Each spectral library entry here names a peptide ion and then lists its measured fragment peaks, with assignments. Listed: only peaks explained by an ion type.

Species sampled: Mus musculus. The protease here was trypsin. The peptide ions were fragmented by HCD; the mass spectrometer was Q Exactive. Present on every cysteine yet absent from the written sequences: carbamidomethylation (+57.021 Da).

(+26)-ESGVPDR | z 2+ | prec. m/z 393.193
	(387.198 100) y3
	(175.119 72) y1
	(72.081 63) imm. V
	(215.102 53) a2
	(543.289 50) y5
	(70.066 31) imm. P
	(300.119 26) b3
	(282.108 21) b3-H2O
	(370.172 21) y3-NH3
	(128.070 20) a1
	(243.097 20) b2
	(102.055 17) imm. E
	(84.045 13) imm. E-H2O
	(225.087 10) b2-H2O
	(486.267 7) y4
	(60.045 7) imm. S
	(112.087 5) imm. R-NH3
	(213.087 5) int(PD)
	(158.092 5) y1-NH3
	(630.320 4) y6
	(273.118 3) y2-NH3
	(156.065 2) b1
Confidence: strong

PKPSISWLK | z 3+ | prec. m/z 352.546
	(86.097 100) imm. L/I
	(129.102 58) y1-H2O
	(84.081 53) imm. K-NH3
	(260.196 42) y2
	(147.112 35) y1
	(533.307 35) y4
	(130.086 25) y1-NH3
	(159.091 18) imm. W
	(226.154 15) b2
	(446.279 14) y3
	(313.186 7) int(KPS)
	(242.185 6) y2-H2O
	(196.617 5) b4-H2O++
	(387.201 5) int(ISW)
	(295.176 4) int(KPS-H2O)
Confidence: very strong

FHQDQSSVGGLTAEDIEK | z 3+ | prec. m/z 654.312
	(805.392 100) y7
	(704.344 72) y6
	(1032.519 70) y10
	(812.329 45) b7-H2O
	(285.134 38) b2
	(1043.452 34) b10
	(633.308 33) y5
	(656.277 28) b5
	(830.341 27) b7
	(504.265 26) y4
	(528.220 24) b4
	(417.160 23) int(TAED)
	(975.498 22) y9
	(413.192 22) b3
	(389.238 22) y3
	(276.154 21) y2
	(258.144 19) y2-H2O
	(725.298 17) b6-H2O
	(1014.507 16) y10-H2O
	(316.113 16) int(AED)
	(743.307 13) b6
	(173.091 12) int(TA)
	(929.408 12) b8
	(911.395 11) b8-H2O
	(147.112 11) y1
	(215.138 10) int(LT)
	(918.474 9) y8
	(145.096 9) int(TA-CO)
	(245.076 8) int(ED)
	(328.642 7) b5++
	(1025.443 7) b10-H2O
	(329.182 7) int(GGLT)
	(228.134 7) int(GGL)
	(986.429 7) b9
	(507.758 6) y10-H2O++
	(901.412 6) a8
	(358.160 6) int(EDI)
	(257.139 6) a2
	(787.381 6) y7-H2O
	(628.281 5) a5
	(406.669 5) b7-H2O++
	(403.199 5) y7++
Confidence: very strong